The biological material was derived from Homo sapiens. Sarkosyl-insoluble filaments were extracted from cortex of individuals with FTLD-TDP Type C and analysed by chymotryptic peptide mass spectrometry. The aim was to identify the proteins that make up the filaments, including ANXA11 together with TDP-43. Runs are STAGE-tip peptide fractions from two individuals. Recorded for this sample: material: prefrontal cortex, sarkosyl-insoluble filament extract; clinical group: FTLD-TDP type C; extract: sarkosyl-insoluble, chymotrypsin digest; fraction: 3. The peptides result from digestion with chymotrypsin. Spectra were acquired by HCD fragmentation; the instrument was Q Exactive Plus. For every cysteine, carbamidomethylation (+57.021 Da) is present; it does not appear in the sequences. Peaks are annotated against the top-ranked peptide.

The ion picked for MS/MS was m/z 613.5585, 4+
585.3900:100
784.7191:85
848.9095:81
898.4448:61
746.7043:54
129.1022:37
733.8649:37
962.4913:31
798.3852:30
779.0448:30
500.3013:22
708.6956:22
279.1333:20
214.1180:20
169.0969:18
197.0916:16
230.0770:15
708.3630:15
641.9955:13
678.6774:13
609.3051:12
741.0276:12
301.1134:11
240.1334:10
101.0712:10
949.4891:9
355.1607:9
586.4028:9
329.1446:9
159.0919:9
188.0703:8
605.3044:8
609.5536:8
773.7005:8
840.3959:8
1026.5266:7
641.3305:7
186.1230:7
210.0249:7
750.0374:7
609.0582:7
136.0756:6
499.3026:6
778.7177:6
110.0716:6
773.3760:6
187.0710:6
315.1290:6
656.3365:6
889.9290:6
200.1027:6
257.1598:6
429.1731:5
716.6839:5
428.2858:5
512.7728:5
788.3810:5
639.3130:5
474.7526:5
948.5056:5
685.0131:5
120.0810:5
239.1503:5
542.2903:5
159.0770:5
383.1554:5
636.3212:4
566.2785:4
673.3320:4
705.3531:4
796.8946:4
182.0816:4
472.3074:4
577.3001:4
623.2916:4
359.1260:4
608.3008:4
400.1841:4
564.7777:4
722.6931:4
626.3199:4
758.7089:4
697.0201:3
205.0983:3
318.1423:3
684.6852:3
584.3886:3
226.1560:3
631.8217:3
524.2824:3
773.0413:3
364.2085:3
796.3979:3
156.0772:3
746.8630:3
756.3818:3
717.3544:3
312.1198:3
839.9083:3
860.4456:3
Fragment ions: 205.0983 = y1, 626.3199 = y4, 512.7728 = y7^2, 577.3001 = y8^2, 641.3305 = y9^2, 705.3531 = y10^2, 733.8649 = y11^2, 798.3852 = y12^2, 848.9095 = y13^2, 566.2785 = y13^3, 898.4448 = y14^2, 962.4913 = y15^2, 641.9955 = y15^3, 1026.5266 = y16^2, 684.6852 = y16^3, 708.3630 = y17^3, 746.7043 = y18^3, 784.7191 = y19^3, 214.1180 = b2, 329.1446 = b3, 400.1841 = b4, 656.3365 = b6, 609.3051 = b16^3, 608.3008 = y4-H2O, 839.9083 = y13-H2O^2, 840.3959 = y13-NH3^2, 889.9290 = y14-NH3^2, 197.0916 = b2-NH3, 312.1198 = b3-NH3, 383.1554 = b4-NH3, 639.3130 = b6-NH3, 186.1230 = a2, 609.0582 = p-H2O^4, 159.0770 = DA-CO internal, 187.0710 = DA internal, 200.1027 = AQ internal, 230.0770 = ND internal, 257.1598 = QK internal, 301.1134 = NDA internal, 315.1290 = DAQ internal, 429.1731 = NDAQ internal, 101.0712 = immonium Q, 110.0716 = immonium H, 159.0919 = immonium W, 708.6956 = y17^3 13C
Candidate sequences:
#1 VNDAQKVTEGQQERLERQHW	confident
PTMs: none
Calculated monoisotopic mass: 2450.2051 Da
Precursor error: -0.1 ppm
Explained intensity: 58%
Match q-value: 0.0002
Species: Homo sapiens
Stretches of unproven order: R14-E16, R17-H19